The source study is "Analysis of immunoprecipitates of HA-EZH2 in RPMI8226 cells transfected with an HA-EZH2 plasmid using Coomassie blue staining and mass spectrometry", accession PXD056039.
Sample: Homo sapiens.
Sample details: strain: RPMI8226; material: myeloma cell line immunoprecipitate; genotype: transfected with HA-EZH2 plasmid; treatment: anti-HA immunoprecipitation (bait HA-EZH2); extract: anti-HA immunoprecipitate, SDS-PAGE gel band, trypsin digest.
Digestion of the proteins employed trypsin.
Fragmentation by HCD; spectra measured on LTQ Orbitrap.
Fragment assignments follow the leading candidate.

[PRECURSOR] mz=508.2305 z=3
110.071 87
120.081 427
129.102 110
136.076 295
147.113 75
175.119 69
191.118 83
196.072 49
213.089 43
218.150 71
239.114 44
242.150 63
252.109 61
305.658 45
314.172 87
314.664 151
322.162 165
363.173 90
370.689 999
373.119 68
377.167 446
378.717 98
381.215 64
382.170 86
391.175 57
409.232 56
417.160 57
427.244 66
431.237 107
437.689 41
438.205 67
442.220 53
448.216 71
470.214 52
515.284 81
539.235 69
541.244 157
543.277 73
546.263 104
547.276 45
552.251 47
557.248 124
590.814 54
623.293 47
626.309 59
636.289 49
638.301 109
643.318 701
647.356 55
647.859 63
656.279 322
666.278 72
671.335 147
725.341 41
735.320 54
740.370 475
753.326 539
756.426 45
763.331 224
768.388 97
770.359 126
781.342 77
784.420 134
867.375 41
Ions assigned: Imm-H 110.071, Imm-F 120.081, y1-H2O 129.102, Imm-Y 136.076, y1 147.113, a2 191.118, y2 218.150, PN(+0.98)C(+57.02) internal 373.119, y6(2+) 377.167, y3 381.215, a4 442.220, b4 470.214, b5-H2O 539.235, y4 541.244, b5 557.248, b6-H2O 638.301, y5 656.279, y6 753.326, b7 770.359, y7 867.375
Leading candidate: FANHSVNPN(+0.98)C(+57.02)YAK (very strong, 99%)
Calculated monoisotopic mass: 1521.6671 Da; Precursor error: +1.7 ppm; Share of listed intensity explained: 38%; Backbone bonds with an ion: 9 of 12; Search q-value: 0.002